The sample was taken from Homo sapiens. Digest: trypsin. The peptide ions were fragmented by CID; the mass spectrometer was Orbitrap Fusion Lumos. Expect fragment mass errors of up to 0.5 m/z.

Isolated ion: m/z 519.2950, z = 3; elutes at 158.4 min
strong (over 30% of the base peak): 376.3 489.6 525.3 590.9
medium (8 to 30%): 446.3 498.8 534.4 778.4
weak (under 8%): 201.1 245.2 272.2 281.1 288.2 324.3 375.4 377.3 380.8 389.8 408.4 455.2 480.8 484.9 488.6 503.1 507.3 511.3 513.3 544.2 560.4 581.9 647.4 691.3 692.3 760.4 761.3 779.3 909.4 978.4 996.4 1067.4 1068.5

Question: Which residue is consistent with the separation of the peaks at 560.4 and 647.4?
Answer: Between the peaks lies a gap of 87.0, matching serine (S), for which the residue mass is 87.0.

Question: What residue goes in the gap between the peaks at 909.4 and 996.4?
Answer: Between the peaks lies a gap of 87.0, matching serine (S), for which the residue mass is 87.0.

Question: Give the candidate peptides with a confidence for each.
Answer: (tmt)-WQFSMSAIK(tmt) (high)

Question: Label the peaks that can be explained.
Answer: 489.6 -> y(2) or b(6)-H2O(2+) | 590.9 -> b(8)(2+) | 376.3 -> y(1) | 525.3 -> b(7)-H2O(2+) | 534.4 -> b(7)(2+) | 498.8 -> b(6)(2+) | 778.4 -> b(4) or y(5) | 446.3 -> b(5)-H2O(2+) | 560.4 -> y(3) | 1067.4 -> b(7) | 691.3 -> b(3) | 647.4 -> y(4) | 581.9 -> b(8)-H2O(2+) | 978.4 -> b(6)-H2O | 909.4 -> b(5) | 377.3 -> y(1) isotope | 455.2 -> b(5)(2+) | 324.3 -> y(4)(2+) | 544.2 -> b(2) | 1068.5 -> b(7) isotope | 692.3 -> b(3) isotope | 996.4 -> b(6)

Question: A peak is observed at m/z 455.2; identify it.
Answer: For m/z 455.2, the assignment is b(5)(2+): the first 5 residues (WQFSM), charge 2+.

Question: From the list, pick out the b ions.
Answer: b2, b3, b5, b6, b7 and b8.

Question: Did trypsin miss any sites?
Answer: No.

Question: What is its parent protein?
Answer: Transcription elongation regulator 1 (TCERG1, O14776), residues 600 to 608.